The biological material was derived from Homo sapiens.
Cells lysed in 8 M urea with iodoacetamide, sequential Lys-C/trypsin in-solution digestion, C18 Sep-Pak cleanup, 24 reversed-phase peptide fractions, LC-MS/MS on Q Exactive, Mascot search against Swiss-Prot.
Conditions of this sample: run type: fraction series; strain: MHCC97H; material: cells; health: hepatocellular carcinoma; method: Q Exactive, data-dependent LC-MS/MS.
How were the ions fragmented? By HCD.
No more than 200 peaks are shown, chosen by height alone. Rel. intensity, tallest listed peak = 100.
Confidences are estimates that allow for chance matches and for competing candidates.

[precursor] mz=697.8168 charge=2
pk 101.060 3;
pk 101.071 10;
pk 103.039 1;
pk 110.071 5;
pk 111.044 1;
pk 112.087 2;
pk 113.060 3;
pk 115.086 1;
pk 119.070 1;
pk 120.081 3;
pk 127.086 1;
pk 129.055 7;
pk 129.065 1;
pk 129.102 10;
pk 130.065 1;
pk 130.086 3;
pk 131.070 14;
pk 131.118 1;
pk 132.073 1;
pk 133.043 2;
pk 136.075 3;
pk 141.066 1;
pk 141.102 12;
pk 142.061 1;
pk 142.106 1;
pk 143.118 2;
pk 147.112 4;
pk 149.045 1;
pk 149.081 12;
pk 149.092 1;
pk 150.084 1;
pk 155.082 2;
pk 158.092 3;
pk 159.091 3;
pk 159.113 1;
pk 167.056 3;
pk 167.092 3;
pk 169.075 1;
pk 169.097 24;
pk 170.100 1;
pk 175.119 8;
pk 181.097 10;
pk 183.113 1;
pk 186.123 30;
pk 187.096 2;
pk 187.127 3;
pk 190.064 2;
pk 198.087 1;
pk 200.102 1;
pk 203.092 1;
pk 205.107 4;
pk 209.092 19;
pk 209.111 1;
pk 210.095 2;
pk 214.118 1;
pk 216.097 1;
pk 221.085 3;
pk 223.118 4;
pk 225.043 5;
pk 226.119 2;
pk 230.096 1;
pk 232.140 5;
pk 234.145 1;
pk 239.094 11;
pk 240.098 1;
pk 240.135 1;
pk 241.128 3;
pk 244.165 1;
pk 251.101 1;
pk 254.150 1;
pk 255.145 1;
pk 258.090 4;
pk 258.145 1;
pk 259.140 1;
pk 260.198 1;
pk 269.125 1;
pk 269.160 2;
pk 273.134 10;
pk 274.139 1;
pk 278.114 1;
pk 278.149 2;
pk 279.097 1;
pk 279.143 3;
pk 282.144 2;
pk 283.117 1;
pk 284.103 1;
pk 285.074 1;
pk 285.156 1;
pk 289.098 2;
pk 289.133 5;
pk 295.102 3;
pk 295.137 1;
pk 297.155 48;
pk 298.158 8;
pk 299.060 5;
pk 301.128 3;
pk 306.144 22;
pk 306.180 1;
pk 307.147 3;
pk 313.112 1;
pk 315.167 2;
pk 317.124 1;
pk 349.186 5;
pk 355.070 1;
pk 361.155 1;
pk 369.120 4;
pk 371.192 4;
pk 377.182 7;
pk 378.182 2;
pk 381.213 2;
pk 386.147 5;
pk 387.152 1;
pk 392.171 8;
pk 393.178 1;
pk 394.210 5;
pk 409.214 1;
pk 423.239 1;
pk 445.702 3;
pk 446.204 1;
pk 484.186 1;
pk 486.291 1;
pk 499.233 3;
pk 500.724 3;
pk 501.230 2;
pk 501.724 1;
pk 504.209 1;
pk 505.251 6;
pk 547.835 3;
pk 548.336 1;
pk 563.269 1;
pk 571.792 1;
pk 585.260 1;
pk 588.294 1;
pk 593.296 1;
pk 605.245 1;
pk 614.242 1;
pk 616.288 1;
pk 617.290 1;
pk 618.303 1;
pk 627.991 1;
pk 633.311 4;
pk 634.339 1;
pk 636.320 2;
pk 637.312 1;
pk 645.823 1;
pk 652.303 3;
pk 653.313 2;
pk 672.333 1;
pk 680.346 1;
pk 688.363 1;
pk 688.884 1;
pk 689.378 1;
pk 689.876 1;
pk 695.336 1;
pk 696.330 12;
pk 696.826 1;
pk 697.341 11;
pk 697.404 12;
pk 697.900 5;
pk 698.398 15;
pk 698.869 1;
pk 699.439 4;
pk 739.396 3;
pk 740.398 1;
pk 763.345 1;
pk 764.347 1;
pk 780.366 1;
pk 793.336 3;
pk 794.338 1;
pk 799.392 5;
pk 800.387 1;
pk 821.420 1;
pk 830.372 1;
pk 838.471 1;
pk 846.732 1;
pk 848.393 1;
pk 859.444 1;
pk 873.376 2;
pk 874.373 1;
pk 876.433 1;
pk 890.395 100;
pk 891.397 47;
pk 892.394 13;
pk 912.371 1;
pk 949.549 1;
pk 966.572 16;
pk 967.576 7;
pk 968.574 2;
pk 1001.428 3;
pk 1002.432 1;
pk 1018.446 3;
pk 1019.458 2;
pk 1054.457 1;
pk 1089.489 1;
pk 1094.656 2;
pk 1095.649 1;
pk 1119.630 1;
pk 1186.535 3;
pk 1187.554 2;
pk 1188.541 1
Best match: [-17.0265]-QPPAQPC[+57.0215]QLC[+57.0215]GR (confidence 0.99)
Molecular formula: C57H91N19O18S2
Error: -2.9 ppm
Explained intensity: 27%
Bonds covered: 10 of 11
Order taken from the database: Q1-P2
Peak assignments: 101.071 is Imm-Q, 112.087 is Imm-R-NH3, 133.043 is Imm-C(cam), 158.092 is y1-NH3, 175.119 is y1, 181.097 is a2, 209.092 is b2, 210.095 is b2 isotope, 232.140 is y2, 278.149 is a3, 297.155 is PAQ internal, 298.158 is PAQ internal isotope, 306.144 is b3, 307.147 is b3 isotope, 349.186 is a4, 377.182 is b4, 378.182 is b4 isotope, 386.147 is QPC[+57.0215] internal, 387.152 is QPC[+57.0215] internal isotope, 392.171 is y3, 393.178 is y3 isotope, 394.210 is PPAQ internal, 445.702 is y7++, 446.204 is y7++ isotope, 499.233 is PC[+57.0215]QL internal, 505.251 is y4, 585.260 is b6-NH3, 616.288 is y5-NH3, 633.311 is y5, 793.336 is y6, 794.338 is y6 isotope, 873.376 is y7-NH3, 874.373 is y7-NH3 isotope, 1001.428 is y8-NH3, 1002.432 is y8-NH3 isotope, 1018.446 is y8, 1019.458 is y8 isotope, 1089.489 is y9, 1186.535 is y10